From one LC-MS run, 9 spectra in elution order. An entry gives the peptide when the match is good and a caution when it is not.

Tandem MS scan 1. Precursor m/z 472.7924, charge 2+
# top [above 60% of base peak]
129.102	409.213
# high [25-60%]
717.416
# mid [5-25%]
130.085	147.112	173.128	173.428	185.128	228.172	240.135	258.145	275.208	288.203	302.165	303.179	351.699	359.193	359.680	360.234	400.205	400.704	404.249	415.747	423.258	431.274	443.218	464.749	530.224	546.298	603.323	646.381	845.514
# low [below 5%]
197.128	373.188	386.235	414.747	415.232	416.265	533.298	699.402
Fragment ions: {"147.112": "y1 +K", "275.208": "y2 +K", "404.249": "y3 +E", "533.298": "y4 +E", "646.381": "y5 +L", "717.416": "y6 +A", "845.514": "y7 +K", "423.258": "y7++", "228.172": "b2 +VK", "129.102": "y1-H2O", "130.085": "y1-NH3", "386.235": "y3-H2O", "258.145": "y4-H2O++", "699.402": "y6-H2O", "414.747": "y7-NH3++", "443.218": "int ALEE"}
Candidates, best first:
- VKALEEKK: 99%
PTMs: none; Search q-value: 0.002; Taxon: Fusobacterium nucleatum

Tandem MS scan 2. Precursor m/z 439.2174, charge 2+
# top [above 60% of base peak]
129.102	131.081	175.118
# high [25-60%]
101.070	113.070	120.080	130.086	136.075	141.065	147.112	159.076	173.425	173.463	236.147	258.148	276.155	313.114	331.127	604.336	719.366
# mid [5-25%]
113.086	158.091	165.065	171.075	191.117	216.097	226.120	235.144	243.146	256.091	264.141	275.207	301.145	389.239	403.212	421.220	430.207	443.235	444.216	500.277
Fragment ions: {"147.112": "y1 +K", "276.155": "y2 +E", "389.239": "y3 +I", "604.336": "y5 +SQ", "719.366": "y6 +D", "159.076": "b2 +GT", "129.102": "y1-H2O", "130.086": "y1-NH3", "258.148": "y2-H2O", "500.277": "y4-NH3", "141.065": "b2-H2O", "256.091": "b3-H2O", "131.081": "a2", "430.207": "precursor-H2O++", "313.114": "int DSQ-H2O", "331.127": "int DSQ", "101.070": "immonium Q"}
Candidates, best first:
- GTDSQIEK: 90%
PTMs: none; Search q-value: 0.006; Taxon: Fusobacterium nucleatum

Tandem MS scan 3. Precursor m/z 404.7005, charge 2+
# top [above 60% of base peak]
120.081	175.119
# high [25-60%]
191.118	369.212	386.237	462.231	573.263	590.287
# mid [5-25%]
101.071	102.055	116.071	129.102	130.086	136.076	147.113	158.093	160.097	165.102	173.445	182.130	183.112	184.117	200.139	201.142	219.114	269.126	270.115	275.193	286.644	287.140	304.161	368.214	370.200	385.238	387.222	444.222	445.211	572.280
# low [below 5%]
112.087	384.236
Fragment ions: {"175.119": "y1 +R", "304.161": "y2 +E", "462.231": "y4 +GT", "590.287": "y5 +Q", "219.114": "b2 +AF", "158.093": "y1-NH3", "444.222": "y4-H2O", "572.280": "y5-H2O", "573.263": "y5-NH3", "286.644": "y5-H2O++", "191.118": "a2", "101.071": "immonium Q", "102.055": "immonium E", "112.087": "immonium R-NH3", "120.081": "immonium F"}
Candidates, best first:
- AFQGTER: 75%

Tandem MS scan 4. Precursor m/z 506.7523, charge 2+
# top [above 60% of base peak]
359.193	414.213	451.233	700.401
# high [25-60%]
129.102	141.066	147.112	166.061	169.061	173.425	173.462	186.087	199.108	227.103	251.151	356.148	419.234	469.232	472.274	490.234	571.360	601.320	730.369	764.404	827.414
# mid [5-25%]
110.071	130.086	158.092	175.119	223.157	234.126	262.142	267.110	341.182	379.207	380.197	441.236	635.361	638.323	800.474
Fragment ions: no ion series assigned
Candidates, best first: unidentified

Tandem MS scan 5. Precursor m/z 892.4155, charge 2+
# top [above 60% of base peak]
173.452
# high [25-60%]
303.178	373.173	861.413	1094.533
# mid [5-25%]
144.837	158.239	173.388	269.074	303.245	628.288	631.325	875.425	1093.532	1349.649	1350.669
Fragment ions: no ion series assigned
Candidates, best first: none found

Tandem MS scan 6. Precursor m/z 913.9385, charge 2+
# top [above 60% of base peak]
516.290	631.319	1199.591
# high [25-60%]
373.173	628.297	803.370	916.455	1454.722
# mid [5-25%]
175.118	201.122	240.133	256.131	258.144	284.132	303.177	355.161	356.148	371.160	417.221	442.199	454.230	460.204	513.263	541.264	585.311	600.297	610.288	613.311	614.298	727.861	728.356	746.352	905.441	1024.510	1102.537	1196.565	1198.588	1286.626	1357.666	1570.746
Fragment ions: no ion series assigned
Candidates, best first: unknown
A peptide near this m/z would explain some peaks: KEDPASPWLGDNVNAGR, charge 2, m/z 913.45; its peaks: y1 175.118, b2 258.144, y3 303.177, b3 373.173, y4 417.221, y5 516.290, b5 541.264, b6 628.297, b9 1024.510, b11 1196.565

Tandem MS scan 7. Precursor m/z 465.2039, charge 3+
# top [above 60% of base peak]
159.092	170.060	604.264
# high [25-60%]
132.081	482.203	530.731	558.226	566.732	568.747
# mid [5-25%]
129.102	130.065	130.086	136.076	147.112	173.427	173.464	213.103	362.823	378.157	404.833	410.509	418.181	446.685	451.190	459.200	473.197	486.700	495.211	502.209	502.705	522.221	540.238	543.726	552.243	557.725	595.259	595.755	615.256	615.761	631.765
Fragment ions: no ion series assigned
Candidates, best first: not identified

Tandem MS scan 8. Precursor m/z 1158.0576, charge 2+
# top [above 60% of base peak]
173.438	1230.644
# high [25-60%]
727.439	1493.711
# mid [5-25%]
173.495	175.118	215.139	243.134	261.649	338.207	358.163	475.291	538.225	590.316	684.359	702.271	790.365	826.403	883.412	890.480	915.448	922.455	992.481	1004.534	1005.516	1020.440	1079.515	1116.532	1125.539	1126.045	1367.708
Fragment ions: no ion series assigned
Candidates, best first: unidentified

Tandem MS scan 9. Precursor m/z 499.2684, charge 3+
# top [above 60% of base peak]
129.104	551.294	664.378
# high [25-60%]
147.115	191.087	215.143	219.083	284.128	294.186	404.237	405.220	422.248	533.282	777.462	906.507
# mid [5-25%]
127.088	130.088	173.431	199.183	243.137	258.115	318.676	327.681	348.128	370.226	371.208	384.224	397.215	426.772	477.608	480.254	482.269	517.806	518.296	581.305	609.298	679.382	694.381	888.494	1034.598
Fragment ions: {"147.115": "y1 +K", "294.186": "y2 +F", "422.248": "y3 +Q", "551.294": "y4 +E", "664.378": "y5 +L", "777.462": "y6 +L", "906.507": "y7 +E", "1034.598": "y8 +K", "517.806": "y8++", "219.083": "b2 +M[+15.9949]A", "348.128": "b3 +E", "129.104": "y1-H2O", "130.088": "y1-NH3", "404.237": "y3-H2O", "405.220": "y3-NH3", "533.282": "y4-H2O", "888.494": "y7-H2O", "284.128": "b3-CH4SO", "397.215": "b4-CH4SO", "191.087": "a2", "477.608": "precursor-CH4SO+++", "215.143": "int EI-CO", "243.137": "int EI", "258.115": "int EQ"}
Candidates, best first:
- M[+15.9949]AEIKELLEQFK at M+1: 90%
PTMs: oxidation on M1

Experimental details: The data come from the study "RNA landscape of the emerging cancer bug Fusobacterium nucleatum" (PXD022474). The sample was prepared from Fusobacterium nucleatum subsp. nucleatum ATCC 23726. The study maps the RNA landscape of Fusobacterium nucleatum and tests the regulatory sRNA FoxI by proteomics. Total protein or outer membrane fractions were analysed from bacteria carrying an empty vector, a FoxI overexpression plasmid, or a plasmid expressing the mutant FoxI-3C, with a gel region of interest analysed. The sample: strain: ATCC 23726. Protease for the digest: trypsin. The fragmentation method was HCD, and the measurements were made on Orbitrap Fusion.